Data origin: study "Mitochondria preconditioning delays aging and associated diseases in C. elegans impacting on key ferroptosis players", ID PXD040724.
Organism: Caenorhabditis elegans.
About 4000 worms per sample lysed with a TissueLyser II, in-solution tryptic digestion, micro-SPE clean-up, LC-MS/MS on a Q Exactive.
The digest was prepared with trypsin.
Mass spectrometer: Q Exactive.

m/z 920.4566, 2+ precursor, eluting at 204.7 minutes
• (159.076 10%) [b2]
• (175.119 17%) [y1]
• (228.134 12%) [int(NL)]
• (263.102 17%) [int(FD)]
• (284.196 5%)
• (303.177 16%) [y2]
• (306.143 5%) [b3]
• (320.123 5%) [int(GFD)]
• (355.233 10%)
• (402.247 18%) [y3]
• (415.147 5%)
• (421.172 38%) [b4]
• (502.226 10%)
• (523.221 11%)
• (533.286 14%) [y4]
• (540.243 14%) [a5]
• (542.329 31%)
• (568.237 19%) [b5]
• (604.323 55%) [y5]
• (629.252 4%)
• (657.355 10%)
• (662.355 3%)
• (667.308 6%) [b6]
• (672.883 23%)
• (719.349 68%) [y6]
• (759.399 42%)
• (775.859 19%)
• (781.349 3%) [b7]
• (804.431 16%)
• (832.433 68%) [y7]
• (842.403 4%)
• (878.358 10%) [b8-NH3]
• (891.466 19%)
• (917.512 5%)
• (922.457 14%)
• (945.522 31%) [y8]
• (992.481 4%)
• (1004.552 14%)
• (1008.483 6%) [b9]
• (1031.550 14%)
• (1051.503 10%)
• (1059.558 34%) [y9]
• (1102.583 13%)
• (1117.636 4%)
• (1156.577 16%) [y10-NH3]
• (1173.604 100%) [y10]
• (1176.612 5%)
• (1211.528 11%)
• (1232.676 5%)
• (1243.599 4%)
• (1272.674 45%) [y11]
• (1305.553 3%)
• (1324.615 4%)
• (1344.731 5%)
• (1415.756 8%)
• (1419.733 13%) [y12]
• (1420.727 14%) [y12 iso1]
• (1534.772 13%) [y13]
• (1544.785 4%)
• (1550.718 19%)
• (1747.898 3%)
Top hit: TGFDFVNNLIDAMVQR (99%)
Molecular formula: C81H126N22O25S; Calculated monoisotopic mass: 1838.8985 Da; Share of listed intensity explained: 65%; Bonds covered: 14 of 15; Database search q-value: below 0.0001; From protein: DUF19 domain-containing protein (CELE_T19B10.2, Q22562); Location: 340-355; Precursor neutral mass: 1838.899 Da